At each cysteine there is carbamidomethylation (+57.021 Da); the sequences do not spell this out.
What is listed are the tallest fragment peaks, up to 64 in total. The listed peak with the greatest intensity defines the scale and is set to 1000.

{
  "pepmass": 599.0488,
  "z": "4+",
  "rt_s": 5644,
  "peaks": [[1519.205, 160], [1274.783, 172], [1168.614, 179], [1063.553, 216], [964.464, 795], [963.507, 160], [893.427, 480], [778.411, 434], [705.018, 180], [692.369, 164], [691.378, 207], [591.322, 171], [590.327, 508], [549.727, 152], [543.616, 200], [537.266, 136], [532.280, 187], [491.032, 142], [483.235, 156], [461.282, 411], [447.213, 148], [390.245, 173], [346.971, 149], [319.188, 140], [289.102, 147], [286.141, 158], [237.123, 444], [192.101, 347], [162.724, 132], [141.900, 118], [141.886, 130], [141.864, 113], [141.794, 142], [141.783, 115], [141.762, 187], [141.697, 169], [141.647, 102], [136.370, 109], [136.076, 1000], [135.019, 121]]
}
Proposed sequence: YTQVWSHDVTIVAN(+0.98)STEASRK [high]
Modified residues: deamidation on N14
Elemental formula: C104H161N29O36
Calculated monoisotopic mass: 2392.1659 Da
Explained intensity: 57%
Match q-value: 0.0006
Residues whose order the peaks leave open: Y1-S6, H7-I11, S19-K21
Fragment matches: Imm-Y = 136.076; a2 = 237.123; internal-VAN(+0.98) = 286.141; y3 = 390.245; y8(2+) = 447.213; y4 = 461.282; y10(2+) = 532.280; y15(3+) = 543.616; y5 = 590.327; y6 = 691.378; y7 = 778.411; y8 = 893.427; y9 = 964.464; y10 = 1063.553

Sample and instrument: Enzyme: trypsin. Data were collected with HCD fragmentation on Orbitrap Fusion.